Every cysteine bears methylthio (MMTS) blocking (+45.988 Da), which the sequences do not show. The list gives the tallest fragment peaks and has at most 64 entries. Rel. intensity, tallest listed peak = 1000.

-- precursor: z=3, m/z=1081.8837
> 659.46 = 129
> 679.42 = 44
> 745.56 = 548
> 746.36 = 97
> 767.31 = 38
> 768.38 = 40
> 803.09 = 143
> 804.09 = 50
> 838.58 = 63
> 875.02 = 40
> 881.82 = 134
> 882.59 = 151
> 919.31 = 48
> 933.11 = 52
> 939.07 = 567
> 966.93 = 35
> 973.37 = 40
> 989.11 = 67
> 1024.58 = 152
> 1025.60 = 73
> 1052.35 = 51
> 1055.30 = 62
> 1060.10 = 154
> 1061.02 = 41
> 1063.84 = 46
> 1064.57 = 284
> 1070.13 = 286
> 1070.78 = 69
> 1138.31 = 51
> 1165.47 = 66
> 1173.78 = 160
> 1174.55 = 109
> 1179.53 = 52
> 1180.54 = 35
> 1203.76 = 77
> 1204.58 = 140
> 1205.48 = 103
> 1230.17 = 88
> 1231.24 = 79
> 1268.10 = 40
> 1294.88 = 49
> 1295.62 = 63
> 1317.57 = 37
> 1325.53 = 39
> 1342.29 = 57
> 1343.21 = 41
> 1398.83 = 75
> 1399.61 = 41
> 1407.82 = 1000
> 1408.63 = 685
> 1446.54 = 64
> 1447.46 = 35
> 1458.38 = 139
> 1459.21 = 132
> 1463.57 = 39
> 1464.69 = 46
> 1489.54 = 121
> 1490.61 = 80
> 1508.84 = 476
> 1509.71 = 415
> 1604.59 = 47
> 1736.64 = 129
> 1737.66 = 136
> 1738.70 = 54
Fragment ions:
679.42,y6
659.46,y13^2
1489.54,y15 +GD
745.56,y15^2
803.09,y16^2 +N[+0.9840]
838.58,y17^2 +A
881.82,y18^2 +S
989.11,y20^2 +TI
1024.58,y21^2 +A
1138.31,y23^2 +QV
1173.78,y24^2 +A
1230.17,y25^2 +I
1294.88,y26^2 +E
1407.82,y28^2 +PE
1458.38,y29^2 +T
1508.84,y30^2 +T
767.31,b7-H2O
768.38,b7-NH3
1179.53,b11-NH3
1464.69,b14-NH3
1180.54,b11-NH3 iso1
1490.61,y15 iso1
Plausible peptides:
1. QVTTPEEIAQVATISAN[+0.9840]GDGAIGNLISDAMKK: strong
Elemental formula: C137H231N37O51S | Monoisotopic mass: 3242.6340 Da | Precursor error: -1.5 ppm | Share of listed intensity explained: 43% | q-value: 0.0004 | Protein's organism: Bemisia tabaci | Precursor neutral mass: 3242.629 Da | Order taken from the database: Q1-V2, P5-E6, Q10-V11, T13-I14, G18-D19, G20-I26, S27-K32

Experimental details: The sample analysed here came from Bemisia tabaci. Sample details: material: whole adult insects; medium: cotton seedlings. The enzyme used for digestion was trypsin. Spectra from LTQ Orbitrap Velos. Fragment m/z values are accurate only to about 0.5.